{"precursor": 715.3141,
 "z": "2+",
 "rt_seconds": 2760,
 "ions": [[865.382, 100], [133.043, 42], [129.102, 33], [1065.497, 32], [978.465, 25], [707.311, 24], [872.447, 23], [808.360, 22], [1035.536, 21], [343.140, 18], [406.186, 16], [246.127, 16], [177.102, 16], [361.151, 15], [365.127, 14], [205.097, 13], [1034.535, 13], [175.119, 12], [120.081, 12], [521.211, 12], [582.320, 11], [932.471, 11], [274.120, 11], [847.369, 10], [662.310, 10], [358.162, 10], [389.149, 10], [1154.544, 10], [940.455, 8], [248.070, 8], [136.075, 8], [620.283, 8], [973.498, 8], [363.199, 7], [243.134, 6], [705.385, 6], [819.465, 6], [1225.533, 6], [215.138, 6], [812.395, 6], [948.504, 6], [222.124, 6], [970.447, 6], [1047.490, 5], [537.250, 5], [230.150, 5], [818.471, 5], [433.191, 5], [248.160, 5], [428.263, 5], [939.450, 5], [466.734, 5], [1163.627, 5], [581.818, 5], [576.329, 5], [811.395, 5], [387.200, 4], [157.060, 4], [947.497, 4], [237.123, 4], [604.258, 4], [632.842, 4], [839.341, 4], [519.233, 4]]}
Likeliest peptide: GFC(cam)SLGTSVDC(cam)AR
Estimated confidence: 0.99
Also possible: nothing close
Formula: C57H92N18O21S2
Matched intensity: 55%
Backbone bonds with an ion: 10 of 12
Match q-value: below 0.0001
Observed mass: 1428.614 Da
Residues the ladder does not order: G1-F2, C11-A12
Ion assignments:
| m/z | ion |
|---|---|
| 175.119 | y1+ |
| 406.186 | y3+ |
| 521.211 | y4+ |
| 620.283 | y5+ |
| 707.311 | y6+ |
| 808.360 | y7+ |
| 865.382 | y8+ |
| 433.191 | y8++ |
| 978.465 | y9+ |
| 1065.497 | y10+ |
| 1225.533 | y11+ |
| 205.097 | b2+ |
| 365.127 | b3+ |
| 847.369 | y8-H2O+ |
| 1047.490 | y10-H2O+ |
| 604.258 | b6-H2O+ |
| 177.102 | a2+ |
| 248.070 | internal C(cam)S |
| 343.140 | internal C(cam)SL-H2O |
| 361.151 | internal C(cam)SL |
| 120.081 | immonium F |
| 133.043 | immonium C(cam) |
Another precursor seems to contribute: IEDVTPIPSDSTR, charge 2, m/z 715.36; its peaks: b2+ 243.134, b3+ 358.162, y3+ 363.199, y6+ 662.310, y8+ 872.447, y9+ 973.498

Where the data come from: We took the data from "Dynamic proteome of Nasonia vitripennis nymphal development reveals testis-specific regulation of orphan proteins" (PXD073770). The sample analysed here came from Nasonia vitripennis. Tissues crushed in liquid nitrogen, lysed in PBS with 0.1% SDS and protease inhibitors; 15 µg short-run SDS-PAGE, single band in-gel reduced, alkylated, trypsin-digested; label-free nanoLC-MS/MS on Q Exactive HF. Proteins were cut into peptides with trypsin. Spectrometer: Q Exactive HF.